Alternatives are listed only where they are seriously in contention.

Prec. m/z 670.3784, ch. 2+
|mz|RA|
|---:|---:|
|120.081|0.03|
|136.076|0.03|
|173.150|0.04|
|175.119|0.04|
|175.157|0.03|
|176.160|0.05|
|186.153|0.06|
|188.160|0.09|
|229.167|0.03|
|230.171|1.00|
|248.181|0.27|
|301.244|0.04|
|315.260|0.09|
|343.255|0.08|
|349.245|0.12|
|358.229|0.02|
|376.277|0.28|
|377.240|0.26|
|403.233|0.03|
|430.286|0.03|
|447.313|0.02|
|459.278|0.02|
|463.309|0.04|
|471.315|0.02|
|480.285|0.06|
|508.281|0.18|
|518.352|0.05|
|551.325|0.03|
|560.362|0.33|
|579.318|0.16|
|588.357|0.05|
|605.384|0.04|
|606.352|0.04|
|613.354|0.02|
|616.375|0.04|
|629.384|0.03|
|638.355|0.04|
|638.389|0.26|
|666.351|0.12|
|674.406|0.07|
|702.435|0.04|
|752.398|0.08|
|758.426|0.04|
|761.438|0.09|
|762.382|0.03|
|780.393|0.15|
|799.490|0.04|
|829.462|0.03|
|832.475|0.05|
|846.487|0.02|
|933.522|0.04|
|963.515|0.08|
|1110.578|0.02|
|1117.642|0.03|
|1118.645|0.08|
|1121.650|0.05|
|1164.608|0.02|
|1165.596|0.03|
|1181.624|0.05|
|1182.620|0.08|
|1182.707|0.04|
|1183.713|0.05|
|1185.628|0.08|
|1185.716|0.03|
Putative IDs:
1. (+229.16)-FMASNPSK(+229.16) [firm]
Calculated mass: 1338.7372 Da
Precursor mass error: +3.8 ppm
Matched intensity: 58%
Order not shown by the fragments: none
Fragment ions: 230.171 [cleaved tag], 560.362 [y3], 376.277 [y1], 377.240 [b1], 508.281 [b2], 579.318 [b3], 780.393 [b5], 349.245 [a1], 666.351 [b4], 761.438 [y5], 752.398 [a5], 963.515 [y7], 674.406 [y4], 480.285 [a2], 832.475 [y6], 463.309 [y2], 638.355 [a4], 762.382 [b5-H2O], 120.081 [imm F], 551.325 [a3]

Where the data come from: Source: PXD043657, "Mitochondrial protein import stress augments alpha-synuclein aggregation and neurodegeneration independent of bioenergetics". Organism(s): Mus musculus. Sample details: material: spinal cord, Triton X-100 insoluble fraction; extract: 0.5% Triton X-100 insoluble fraction. The protease used was trypsin. Recorded on Orbitrap Fusion Lumos.